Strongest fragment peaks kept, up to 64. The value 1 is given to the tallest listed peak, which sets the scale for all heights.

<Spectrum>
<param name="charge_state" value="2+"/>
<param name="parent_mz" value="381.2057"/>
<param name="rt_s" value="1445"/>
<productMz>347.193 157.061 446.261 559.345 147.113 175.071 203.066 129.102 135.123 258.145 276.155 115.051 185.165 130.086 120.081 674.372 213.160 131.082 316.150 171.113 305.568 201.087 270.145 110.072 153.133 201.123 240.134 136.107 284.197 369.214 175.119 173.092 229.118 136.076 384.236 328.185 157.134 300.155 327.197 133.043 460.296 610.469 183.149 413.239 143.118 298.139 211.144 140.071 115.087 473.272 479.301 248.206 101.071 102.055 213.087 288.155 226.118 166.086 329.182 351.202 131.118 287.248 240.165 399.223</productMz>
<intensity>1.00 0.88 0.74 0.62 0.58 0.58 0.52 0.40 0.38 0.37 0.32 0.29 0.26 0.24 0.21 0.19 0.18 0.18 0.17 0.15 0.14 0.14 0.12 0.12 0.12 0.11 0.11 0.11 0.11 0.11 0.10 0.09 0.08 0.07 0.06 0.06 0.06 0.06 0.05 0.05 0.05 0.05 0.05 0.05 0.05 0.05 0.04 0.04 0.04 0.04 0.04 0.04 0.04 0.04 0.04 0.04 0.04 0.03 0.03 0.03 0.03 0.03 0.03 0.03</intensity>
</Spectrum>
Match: SDLVAEK
ID confidence: high
Lower-ranked matches: -
Calculated mass: 760.3967 Da
Error: +0.2 ppm
Explained intensity: 65%
Protein match: Collagen alpha-2(VI) chain (Col6a2, Q02788)
Residues: 805-811
Neutral mass: 760.397 Da
Order not shown by the fragments: none
Annotated peaks: 347.19 = y3 | 446.26 = y4 | 559.35 = y5 | 147.11 = y1 | 175.07 = a2 | 203.07 = b2 | 129.10 = y1-18 | 258.15 = y2-18 | 276.16 = y2 | 185.17 = internal LV-28 | 130.09 = y1-17 | 674.37 = y6 | 213.16 = internal LV | 316.15 = b3 | 171.11 = internal VA | 201.09 = internal AE | 201.12 = internal DL-28 | 284.20 = internal LVA | 173.09 = internal AE-28 | 229.12 = internal DL | 328.19 = internal DLV | 300.16 = internal VAE | 413.24 = internal LVAE | 143.12 = internal VA-28 | 298.14 = b3-18 | 102.06 = imm. E | 288.16 = a3 | 329.18 = y3-18 | 399.22 = internal DLVA

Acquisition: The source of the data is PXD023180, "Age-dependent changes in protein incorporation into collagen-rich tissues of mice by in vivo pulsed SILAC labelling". In terms of species, the sample is from Mus musculus. Enzymatic digestion was performed using trypsin. Fragmentation = HCD.